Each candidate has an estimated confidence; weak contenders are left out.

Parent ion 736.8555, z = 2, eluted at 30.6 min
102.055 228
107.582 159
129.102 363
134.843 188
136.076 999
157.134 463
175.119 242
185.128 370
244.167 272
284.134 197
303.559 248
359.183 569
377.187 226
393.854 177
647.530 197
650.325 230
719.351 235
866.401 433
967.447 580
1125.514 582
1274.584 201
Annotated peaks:
175.12,y1 +R
650.33,y5
866.40,y7 +SE
967.45,y8 +T
1125.51,y10 +GT
185.13,b2 +AL
359.18,y2-H2O
157.13,a2
102.06,immonium E
136.08,immonium Y
Candidate peptides:
#1 ALYGTTSETATW[+15.9949]R (likely)
Neutral mass: 1471.696 Da

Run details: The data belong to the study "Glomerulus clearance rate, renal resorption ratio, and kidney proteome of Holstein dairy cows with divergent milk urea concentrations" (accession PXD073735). The sample derives from Bos taurus. Experimental condition: strain: German Holstein; material: kidney cortex and medulla; medium: total mixed ration, 15% crude protein. Digestion enzyme: trypsin. The experiment used Q Exactive HF as its mass spectrometer.